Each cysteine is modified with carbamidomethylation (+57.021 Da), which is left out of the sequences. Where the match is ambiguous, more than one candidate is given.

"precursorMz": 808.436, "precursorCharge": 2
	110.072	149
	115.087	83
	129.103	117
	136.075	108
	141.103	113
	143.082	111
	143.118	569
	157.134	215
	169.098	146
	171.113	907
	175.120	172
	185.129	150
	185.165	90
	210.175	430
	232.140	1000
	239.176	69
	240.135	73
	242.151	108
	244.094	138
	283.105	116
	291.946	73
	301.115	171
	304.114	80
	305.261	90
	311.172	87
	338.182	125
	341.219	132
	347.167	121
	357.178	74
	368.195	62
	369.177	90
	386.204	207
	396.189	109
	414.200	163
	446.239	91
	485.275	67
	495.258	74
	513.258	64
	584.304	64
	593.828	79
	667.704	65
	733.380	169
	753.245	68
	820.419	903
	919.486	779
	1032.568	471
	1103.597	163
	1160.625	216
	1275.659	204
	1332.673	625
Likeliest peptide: VAIGN[Deamidated]GALVSSTVVDGR
Estimated probability: 0.99
Mods: deamidation on N5
Theoretical neutral mass: 1614.8577 Da
Share of listed intensity explained: 71%
Backbone bonds with an ion: 13 of 16
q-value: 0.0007
Precursor neutral mass: 1614.857 Da
Peak annotations: 232.140 (y2); 171.113 (b2); 820.419 (y8); 919.486 (y9); 1332.673 (y14); 143.118 (a2); 1032.568 (y10); 1160.625 (y12); 157.134 (int(AI-CO)); 1275.659 (y13); 175.120 (y1); 301.115 (int(GN[Deamidated]GA)); 733.380 (y7); 1103.597 (y11); 185.129 (int(AI)); 244.094 (int(N[Deamidated]GA)); 341.219 (b4); 347.167 (y3); 242.151 (int(AIG)); 446.239 (y4); 357.178 (int(AIGN[Deamidated])); 495.258 (b6-H2O); 584.304 (b7)

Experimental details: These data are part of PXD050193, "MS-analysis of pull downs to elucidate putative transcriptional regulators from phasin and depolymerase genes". This sample is of Cupriavidus necator H16 origin. Sample details: strain: Re2058/pCB113 (derived from H16); material: promoter pull-down eluate from crude protein extract; medium: mineral salts medium with canola oil and urea; treatment: promoter DNA pull-down. The digest was prepared with trypsin. The mass spectrometer used for acquisition was Q Exactive HF. Fragment peaks have been charge-reduced to 1+ wherever their charge could be determined.